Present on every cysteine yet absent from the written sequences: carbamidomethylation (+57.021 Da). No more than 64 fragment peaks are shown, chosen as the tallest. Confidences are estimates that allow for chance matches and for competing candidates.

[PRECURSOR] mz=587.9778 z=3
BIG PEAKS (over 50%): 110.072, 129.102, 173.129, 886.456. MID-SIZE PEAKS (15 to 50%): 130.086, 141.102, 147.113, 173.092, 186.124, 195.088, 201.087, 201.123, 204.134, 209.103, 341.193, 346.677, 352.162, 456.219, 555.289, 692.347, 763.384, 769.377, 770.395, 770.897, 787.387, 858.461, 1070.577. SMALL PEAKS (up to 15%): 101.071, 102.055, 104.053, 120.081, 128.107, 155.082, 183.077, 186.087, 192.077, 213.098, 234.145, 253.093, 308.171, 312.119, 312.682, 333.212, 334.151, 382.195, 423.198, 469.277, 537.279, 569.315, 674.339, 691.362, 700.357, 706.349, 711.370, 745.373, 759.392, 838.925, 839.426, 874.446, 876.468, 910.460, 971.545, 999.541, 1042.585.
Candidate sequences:
  ANIRNMSVIAHVDHGK	0.99
Modified residues: none
Intensity explained: 66%
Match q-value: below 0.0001
Measured neutral mass: 1760.912 Da
Residues whose order the peaks leave open: A1-N2, I3-N5
Peaks accounted for:
* 110.07 = immonium H
* 886.46 = b8
* 129.10 = y1-H2O
* 858.46 = y8-H2O
* 787.39 = b7
* 341.19 = y3
* 763.38 = y7
* 692.35 = y6
* 147.11 = y1
* 204.13 = y2
* 555.29 = y5
* 130.09 = y1-NH3
* 352.16 = internal HVD
* 1070.58 = b10
* 456.22 = y4
* 209.10 = internal AH
* 346.68 = y6^2
* 770.90 = b14-H2O^2
* 769.38 = b7-H2O
* 186.12 = y2-H2O
* 195.09 = internal HG
* 999.54 = b9
* 253.09 = internal DH
* 971.55 = a9
* 186.09 = b2
* 1042.59 = a10
* 759.39 = a7
* 569.32 = b5
* 700.36 = b6
* 423.20 = internal AHVD
* 382.20 = y7^2
* 876.47 = y8
* 674.34 = y6-H2O
* 711.37 = b13^2
* 745.37 = y7-H2O
* 308.17 = internal AHV
* 537.28 = y5-H2O
* 104.05 = immonium M

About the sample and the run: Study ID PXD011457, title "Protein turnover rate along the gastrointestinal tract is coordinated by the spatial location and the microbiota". The sample material stems from Mus musculus. Sample conditions: fraction: SAX fraction pH 11. The digestion used trypsin. MS2 fragmentation method: HCD.